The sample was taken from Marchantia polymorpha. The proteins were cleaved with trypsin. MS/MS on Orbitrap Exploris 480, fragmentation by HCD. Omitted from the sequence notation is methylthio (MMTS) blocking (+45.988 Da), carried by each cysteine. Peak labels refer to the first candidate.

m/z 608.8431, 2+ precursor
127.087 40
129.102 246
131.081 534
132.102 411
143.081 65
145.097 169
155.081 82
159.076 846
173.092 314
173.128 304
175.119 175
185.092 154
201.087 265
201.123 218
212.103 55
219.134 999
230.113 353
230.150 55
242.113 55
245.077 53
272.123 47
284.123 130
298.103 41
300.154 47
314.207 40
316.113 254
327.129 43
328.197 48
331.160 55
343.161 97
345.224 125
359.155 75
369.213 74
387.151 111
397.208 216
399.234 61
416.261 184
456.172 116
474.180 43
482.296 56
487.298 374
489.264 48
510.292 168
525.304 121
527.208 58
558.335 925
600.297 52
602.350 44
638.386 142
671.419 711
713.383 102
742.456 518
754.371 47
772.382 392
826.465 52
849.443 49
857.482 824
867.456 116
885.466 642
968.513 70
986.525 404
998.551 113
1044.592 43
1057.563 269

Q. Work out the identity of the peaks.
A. 219.134 -> y2; 885.466 -> b9; 132.102 -> y1; 772.382 -> b8; 173.092 -> b2; 201.123 -> y2-H2O; 397.208 -> int. PADL; 145.097 -> a2; 510.292 -> int. PADLL; 284.123 -> int. PAD; 867.456 -> b9-H2O; 998.551 -> b10; 343.161 -> b4-H2O; 155.081 -> b2-H2O; 242.113 -> b3-H2O; 489.264 -> b5; 300.154 -> int. ADL; 754.371 -> b8-H2O; 1044.592 -> y10; 314.207 -> y3-H2O

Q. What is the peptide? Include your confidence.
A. ATSTKPADLLSL 0.99

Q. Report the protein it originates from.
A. Eukaryotic translation initiation factor 5B (AXG93_4242s1090, A0A176VVP8), residues 336 to 347 (shared; other genes: 1).

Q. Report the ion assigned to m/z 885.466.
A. That peak, m/z 885.466, is b9: the first 9 residues (ATSTKPADL), charge 1+.

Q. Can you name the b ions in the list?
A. b2, b5, b8, b9 and b10.